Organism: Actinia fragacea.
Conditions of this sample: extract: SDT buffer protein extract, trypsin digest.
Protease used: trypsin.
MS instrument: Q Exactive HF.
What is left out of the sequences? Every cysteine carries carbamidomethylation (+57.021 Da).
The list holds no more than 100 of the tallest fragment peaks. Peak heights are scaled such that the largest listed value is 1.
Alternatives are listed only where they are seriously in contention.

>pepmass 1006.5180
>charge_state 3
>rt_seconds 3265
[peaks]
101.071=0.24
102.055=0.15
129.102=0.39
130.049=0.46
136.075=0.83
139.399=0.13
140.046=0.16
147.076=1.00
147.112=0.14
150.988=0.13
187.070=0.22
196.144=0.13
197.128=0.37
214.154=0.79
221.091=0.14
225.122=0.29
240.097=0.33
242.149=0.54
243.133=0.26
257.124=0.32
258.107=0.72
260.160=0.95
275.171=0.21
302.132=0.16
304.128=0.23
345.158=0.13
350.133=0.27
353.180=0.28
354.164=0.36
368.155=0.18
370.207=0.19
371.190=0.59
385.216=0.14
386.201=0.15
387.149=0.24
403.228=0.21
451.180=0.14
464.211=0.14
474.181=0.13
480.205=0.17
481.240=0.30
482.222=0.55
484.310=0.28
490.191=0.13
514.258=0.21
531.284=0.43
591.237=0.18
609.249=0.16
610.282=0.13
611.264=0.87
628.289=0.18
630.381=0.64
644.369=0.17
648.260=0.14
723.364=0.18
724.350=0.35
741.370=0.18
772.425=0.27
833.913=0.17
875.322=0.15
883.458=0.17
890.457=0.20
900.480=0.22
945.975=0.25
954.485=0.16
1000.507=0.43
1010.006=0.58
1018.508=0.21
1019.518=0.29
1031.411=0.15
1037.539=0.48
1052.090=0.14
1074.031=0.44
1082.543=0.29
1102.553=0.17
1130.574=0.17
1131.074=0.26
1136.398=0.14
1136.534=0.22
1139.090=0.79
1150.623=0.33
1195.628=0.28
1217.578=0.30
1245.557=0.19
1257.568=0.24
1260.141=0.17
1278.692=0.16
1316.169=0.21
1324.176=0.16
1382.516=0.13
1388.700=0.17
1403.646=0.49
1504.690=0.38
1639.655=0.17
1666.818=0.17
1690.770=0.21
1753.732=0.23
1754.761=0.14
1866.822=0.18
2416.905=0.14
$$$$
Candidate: QLEQEILQQQLMQEQLHQQIQQQK (very strong)
Elemental formula: C128H213N39O43S
Backbone bonds with an ion: 20 of 23
Measured neutral mass: 3016.532 Da
Assignments:
- a1, 101.07
- E immonium, 102.06
- y1-18, 129.10
- y1, 147.11
- a2, 214.15
- b2-17, 225.12
- internal-EQ-18, 240.10
- b2, 242.15
- internal-LE, 243.13
- internal-QQ, 257.12
- internal-EQ, 258.11
- y2, 275.17
- b3-18, 353.18
- b3-17, 354.16
- internal-LQQ, 370.21
- b3, 371.19
- y3-18, 385.22
- y3-17, 386.20
- internal-EQE, 387.15
- y3, 403.23
- b4-18, 481.24
- b4-17, 482.22
- y4-17, 514.26
- y4, 531.28
- b5-18, 610.28
- b5-17, 611.26
- b5, 628.29
- y5, 644.37
- b6-18, 723.36
- b6-17, 724.35
- b6, 741.37
- y6, 772.43
- y13^2, 833.91
- y7-17, 883.46
- y14^2, 890.46
- y7, 900.48
- y15-17^2, 945.98
- y15^2, 954.49
- parent-18^3, 1000.51
- y16-17^2, 1010.01
- y16^2, 1018.51
- y8, 1037.54
- y17-17^2, 1074.03
- y17^2, 1082.54
- y18-17^2, 1130.57
- y18-17^2 isotope, 1131.07
- y18^2, 1139.09
- y9, 1150.62
- y19^2, 1195.63
- y20^2, 1260.14
- y10, 1278.69
- y21^2, 1324.18
- y22^2, 1388.70
- y13, 1666.82